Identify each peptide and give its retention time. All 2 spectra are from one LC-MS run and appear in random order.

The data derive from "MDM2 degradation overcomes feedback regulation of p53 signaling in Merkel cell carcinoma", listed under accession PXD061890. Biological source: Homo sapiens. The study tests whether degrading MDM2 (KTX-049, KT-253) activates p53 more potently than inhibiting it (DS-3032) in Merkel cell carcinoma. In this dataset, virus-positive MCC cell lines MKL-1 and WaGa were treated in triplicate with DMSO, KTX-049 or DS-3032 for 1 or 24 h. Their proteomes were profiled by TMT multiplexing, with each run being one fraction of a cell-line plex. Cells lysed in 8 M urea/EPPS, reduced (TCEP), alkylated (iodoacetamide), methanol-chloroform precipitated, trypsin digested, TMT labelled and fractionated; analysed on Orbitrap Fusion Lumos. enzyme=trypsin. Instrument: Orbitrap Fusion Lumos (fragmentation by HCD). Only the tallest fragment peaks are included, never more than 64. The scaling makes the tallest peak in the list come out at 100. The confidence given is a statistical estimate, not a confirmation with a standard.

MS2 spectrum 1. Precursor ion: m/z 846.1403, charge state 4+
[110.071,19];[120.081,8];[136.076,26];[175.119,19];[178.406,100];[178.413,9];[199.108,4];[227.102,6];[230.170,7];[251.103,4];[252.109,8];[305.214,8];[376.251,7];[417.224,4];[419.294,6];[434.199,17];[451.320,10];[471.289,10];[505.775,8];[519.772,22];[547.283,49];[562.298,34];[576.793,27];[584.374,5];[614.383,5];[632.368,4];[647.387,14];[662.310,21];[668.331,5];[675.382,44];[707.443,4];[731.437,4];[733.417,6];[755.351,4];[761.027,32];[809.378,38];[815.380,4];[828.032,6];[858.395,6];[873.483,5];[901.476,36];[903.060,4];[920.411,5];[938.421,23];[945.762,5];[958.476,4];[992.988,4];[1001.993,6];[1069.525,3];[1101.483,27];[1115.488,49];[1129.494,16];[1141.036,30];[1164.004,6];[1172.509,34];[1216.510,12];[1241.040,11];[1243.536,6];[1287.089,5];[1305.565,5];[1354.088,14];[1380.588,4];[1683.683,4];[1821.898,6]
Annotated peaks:
175.119 y1 +R
434.199 y4 +GSD
547.283 y5 +L
662.310 y6 +D
809.378 y7 +F
938.421 y8 +E
1101.483 y9 +Y
1216.510 y10 +D
1115.488 y18++
1172.509 y19++ +N
1241.040 y20++ +H
1305.565 y21++ +E
1354.088 y22++ +P
903.060 y22+++
562.298 b2 +[+304.2071]-PC[+57.0215]
675.382 b3 +L
901.476 b5 +PE
519.772 b6++ +H
576.793 b7++ +N
958.476 b13++
1001.993 b14++ +S
668.331 b14+++
1141.036 b16++ +YD
761.027 b16+++
815.380 b17+++ +Y
1287.089 b18++ +E
858.395 b18+++
945.762 b20+++ +FD
920.411 y8-H2O
1164.004 y19-NH3++
992.988 b14-H2O++
647.387 a3
873.483 a5
199.108 int PE-CO
227.102 int PE
251.103 int SY
252.109 int HN
417.224 int PYR
110.071 H immonium
120.081 F immonium
136.076 Y immonium
305.214 whole tag
Leading candidate: [+304.2071]-PC[+57.0215]LPEHNPYRPSYSYDYEFDLGSDR
Conf.: almost certain, 99%
Retention time: 47.7 min

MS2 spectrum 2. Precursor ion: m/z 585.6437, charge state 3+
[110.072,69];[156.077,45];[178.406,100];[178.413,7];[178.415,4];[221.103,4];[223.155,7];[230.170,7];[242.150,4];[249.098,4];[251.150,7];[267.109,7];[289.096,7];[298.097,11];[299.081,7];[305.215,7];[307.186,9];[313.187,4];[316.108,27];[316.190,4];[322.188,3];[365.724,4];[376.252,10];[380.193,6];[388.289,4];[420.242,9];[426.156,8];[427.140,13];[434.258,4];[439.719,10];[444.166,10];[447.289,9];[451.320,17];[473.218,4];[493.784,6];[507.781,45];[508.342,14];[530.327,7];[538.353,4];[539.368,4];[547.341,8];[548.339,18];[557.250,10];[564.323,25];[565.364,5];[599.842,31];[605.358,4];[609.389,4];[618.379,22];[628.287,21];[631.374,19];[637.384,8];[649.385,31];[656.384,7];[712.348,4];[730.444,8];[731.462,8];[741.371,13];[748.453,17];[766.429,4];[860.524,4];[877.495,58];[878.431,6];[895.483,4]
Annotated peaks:
156.077 y1 +H
316.108 y2 +C[+57.0215]
444.166 y3 +Q
557.250 y4 +I
628.287 y5 +A
741.371 y6 +L
878.431 y7 +H
439.719 y7++
376.252 b1 +[+304.2071]-A
447.289 b2 +A
548.339 b3 +T
649.385 b4 +T
748.453 b5 +V
877.495 b6 +E
507.781 b7++ +H
564.323 b8++ +L
599.842 b9++ +A
656.384 b10++ +I
298.097 y2-H2O
426.156 y3-H2O
427.140 y3-NH3
530.327 b3-H2O
631.374 b4-H2O
730.444 b5-H2O
223.155 int HL-CO
242.150 int IQ
249.098 int EH-H2O
251.150 int HL
267.109 int EH
289.096 int QC[+57.0215]
313.187 int AIQ
322.188 int HLA
380.193 int EHL
473.218 int AIQC[+57.0215]
110.072 H immonium
305.215 whole tag
Leading candidate: [+304.2071]-AATTVEHLAIQC[+57.0215]H
Conf.: almost certain, 99%
Retention time: 28.1 min